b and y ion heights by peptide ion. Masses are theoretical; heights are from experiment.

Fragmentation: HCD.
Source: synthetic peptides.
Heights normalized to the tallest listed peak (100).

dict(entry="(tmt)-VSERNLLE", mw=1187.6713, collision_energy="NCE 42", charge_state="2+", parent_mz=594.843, mz_values=[148.060,261.145,329.239,351.211,408.232,416.271,464.774,521.316,545.313,644.373,860.447,928.541], intensity_values=[38,36,68,98,100,47,30,34,79,45,47,9], assignment=["y1","y2","b1","b4++","b5++","b2","b6++","b7++","b3","y5","y7","b6"])

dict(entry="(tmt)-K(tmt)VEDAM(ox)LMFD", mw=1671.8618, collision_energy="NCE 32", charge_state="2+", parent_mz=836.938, mz_values=[281.113,412.154,501.305,574.823,587.428,631.365,686.497,696.885,770.419,815.539,930.566,1001.603,1148.639,1261.723,1392.763], intensity_values=[16,3,26,100,5,84,2,31,6,2,7,5,4,3,1], assignment=["y2","y3","b5++","b6++","b1","b7++","b2","b8++","b9++","b3","b4","b5","b6","b7","b8"])

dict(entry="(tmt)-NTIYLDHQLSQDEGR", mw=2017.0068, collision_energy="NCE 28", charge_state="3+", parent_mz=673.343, mz_values=[175.119,232.140,344.213,361.183,445.261,466.725,476.210,535.255,543.793,558.345,592.768,604.269,607.822,649.310,664.364,691.301,707.880,721.408,771.909,804.385,829.423,834.492,893.944,922.455,932.443,949.519,1069.502,1086.578,1184.529], intensity_values=[17,25,5,40,10,2,8,39,48,27,7,9,100,4,47,68,7,32,3,75,20,13,7,4,31,60,6,6,4], assignment=["y1","y2","b1","y3","b2","y8++","y4","y9++","b7++","b3","y10++","y5","b8++","y11++","b9++","y6","b10++","b4","b11++","y7","b12++","b5","b13++","b14++","y8","b6","y9","b7","y10"])

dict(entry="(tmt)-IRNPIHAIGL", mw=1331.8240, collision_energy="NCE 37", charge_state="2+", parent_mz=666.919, mz_values=[132.102,189.123,343.254,412.271,480.801,499.355,510.303,516.319,572.861,601.372,613.398,710.451,823.535,960.594,990.584,1031.631], intensity_values=[1,3,2,15,100,3,4,82,19,13,4,2,14,4,1,2], assignment=["y1","y2","b1","b5++","b6++","b2","y5","b7++","b8++","b9++","b3","b4","b5","b6","y9","b7"])

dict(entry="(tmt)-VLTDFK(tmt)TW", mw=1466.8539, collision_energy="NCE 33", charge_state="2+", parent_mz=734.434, mz_values=[306.145,329.239,442.323,543.370,581.865,632.389,658.397,663.403,805.466,810.471,925.498,1026.546,1139.630], intensity_values=[3,100,47,17,55,60,94,16,13,73,16,31,51], assignment=["y2","b1","b2","b3","b6++","b7++","b4","y3","b5","y4","y5","y6","y7"])

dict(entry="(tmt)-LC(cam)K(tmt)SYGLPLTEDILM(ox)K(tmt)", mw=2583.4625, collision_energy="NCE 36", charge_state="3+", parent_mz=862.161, mz_values=[318.701,343.254,376.276,430.775,474.291,503.285,523.311,555.823,584.333,636.395,640.875,652.870,689.402,745.944,749.479,796.468,860.543,860.989,864.506,918.503,947.575,975.045,993.549,1031.587,1094.596,1110.638,1121.615,1167.660,1207.681,1280.744,1304.733,1474.839,1490.880,1835.998], intensity_values=[2,8,25,4,8,3,14,16,72,16,100,5,14,29,8,14,3,11,8,70,4,17,6,14,12,6,1,20,3,31,12,1,2,2], assignment=["y3++","b1","y1","b3++","b4++","b2","y2","b5++","b6++","y3","b7++","y9++","b8++","b9++","y4","b10++","b3","b11++","y5","b12++","b4","b13++","y6","b14++","y7","b5","y15++","b6","y8","b7","y9","y11","b9","b12"])

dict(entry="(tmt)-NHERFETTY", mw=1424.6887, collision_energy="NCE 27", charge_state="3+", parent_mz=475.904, mz_values=[182.081,241.140,283.129,305.661,344.213,383.712,457.246,481.272,521.767,572.291,610.315,622.815,816.389,945.431], intensity_values=[59,2,10,1,3,4,2,2,41,69,2,100,2,2], assignment=["y1","b2++","y2","b3++","b1","b4++","b5++","b2","b6++","b7++","b3","b8++","y6","y7"])

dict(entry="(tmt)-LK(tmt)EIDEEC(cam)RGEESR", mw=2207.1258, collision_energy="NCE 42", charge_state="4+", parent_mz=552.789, mz_values=[175.119,245.124,262.151,343.254,350.760,367.183,391.194,415.281,447.198,471.823,511.720,520.236,529.337,544.632,563.640,576.241,577.258,593.858,606.654,622.634,633.754,649.668,658.379,678.679,690.296,738.394,754.818,829.555,893.389,1057.666,1151.475], intensity_values=[42,13,97,13,11,4,21,46,53,14,14,7,100,3,2,48,61,35,8,4,7,11,22,11,10,6,4,2,1,1,2], assignment=["y1","y6+++","y2","b1","b2++","y6++","y3","b3++","y7++","b4++","y8++","y4","b5++","b9+++","b10+++","y9++","y5","b6++","b11+++","y13+++","y10++","b12+++","b7++","b13+++","y11++","b8++","y12++","b3","y7","b5","y9"])